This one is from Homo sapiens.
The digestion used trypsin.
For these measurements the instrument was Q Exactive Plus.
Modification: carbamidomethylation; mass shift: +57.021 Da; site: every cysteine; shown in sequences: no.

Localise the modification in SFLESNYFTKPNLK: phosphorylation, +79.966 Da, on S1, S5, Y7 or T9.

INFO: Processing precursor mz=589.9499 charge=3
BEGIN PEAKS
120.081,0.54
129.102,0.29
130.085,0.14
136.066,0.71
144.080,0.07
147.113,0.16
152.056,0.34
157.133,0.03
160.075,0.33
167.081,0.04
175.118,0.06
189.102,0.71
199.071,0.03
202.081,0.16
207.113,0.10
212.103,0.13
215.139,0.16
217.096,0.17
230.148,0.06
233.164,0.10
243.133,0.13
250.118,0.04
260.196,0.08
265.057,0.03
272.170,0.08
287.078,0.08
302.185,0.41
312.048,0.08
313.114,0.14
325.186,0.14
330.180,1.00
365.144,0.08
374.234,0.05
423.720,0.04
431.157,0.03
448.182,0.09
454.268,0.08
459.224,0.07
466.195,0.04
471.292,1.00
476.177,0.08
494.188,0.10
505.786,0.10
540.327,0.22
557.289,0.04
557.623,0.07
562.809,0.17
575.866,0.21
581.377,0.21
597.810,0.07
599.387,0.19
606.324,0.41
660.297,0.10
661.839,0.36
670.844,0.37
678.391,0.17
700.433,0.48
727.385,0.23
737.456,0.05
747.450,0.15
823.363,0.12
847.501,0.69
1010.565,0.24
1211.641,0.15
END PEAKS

Ion(s) y10++ at 606.324, y11++ at 670.844 and y12++ at 727.385: match for S1, no match for S5. The assignment to S1 agrees with y10++ at 606.324, y11++ at 670.844 and y8+ at 1010.565, while the assignment to Y7 does not. With the modification on S1 there is a fit to y10++ at 606.324, y6+ at 700.433 and y7+ at 847.501; with it on T9 there is not. Assigned site S1: S(+79.97)FLESNYFTKPNLK.

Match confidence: 0.99
Peak assignments:
- 147.113: y1+
- 260.196: y2+
- 471.292: y4+
- 599.387: y5+
- 700.433: y6+
- 847.501: y7+
- 1010.565: y8+
- 505.786: y8++
- 562.809: y9++
- 1211.641: y10+
- 606.324: y10++
- 670.844: y11++
- 727.385: y12++
- 129.102: y1-H2O+
- 130.085: y1-NH3+
- 454.268: y4-NH3+
- 597.810: y10-NH3++
- 661.839: y11-H2O++
- 217.096: b2-H3PO4+
- 330.180: b3-H3PO4+
- 459.224: b4-H3PO4+
- 660.297: b6-H3PO4+
- 823.363: b7-H3PO4+
- 287.078: a2+
- 557.289: p-H3PO4+++
- 202.081: int(SN)
- 212.103: int(PN)
- 215.139: int(LE-CO)
- 230.148: int(TK)
- 243.133: int(LE)
- 325.186: int(PNL)
- 365.144: int(SNY)
- 494.188: int(ESNY)
- 120.081: imm. F
- 557.623: p-H3PO4+++ M+1